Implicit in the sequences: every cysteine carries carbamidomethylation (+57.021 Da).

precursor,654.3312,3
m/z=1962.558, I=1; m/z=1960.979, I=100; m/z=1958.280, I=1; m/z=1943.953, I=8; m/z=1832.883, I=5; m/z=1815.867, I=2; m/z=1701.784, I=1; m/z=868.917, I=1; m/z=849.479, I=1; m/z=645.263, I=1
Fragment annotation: 849.48 [y6+]; 1832.88 [y15+]; 1701.78 [b14+]; 1815.87 [y15-NH3+]; 1960.98 [prec+]
Candidate peptides:
- KPYDSANAQHEK(lac)M(ox)LLK 35%
Measured neutral mass: 1959.972 Da

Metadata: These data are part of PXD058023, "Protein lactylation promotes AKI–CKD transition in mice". The sample was sourced from Mus musculus. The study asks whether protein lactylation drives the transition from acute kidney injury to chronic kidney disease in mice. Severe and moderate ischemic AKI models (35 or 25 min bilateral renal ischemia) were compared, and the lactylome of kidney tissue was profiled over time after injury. Conditions of this sample: material: kidney. Digestion of the proteins employed trypsin. Acquired on timsTOF Pro. The peak lists were processed by MaxQuant, which moves fragments of known charge to their 1+ m/z.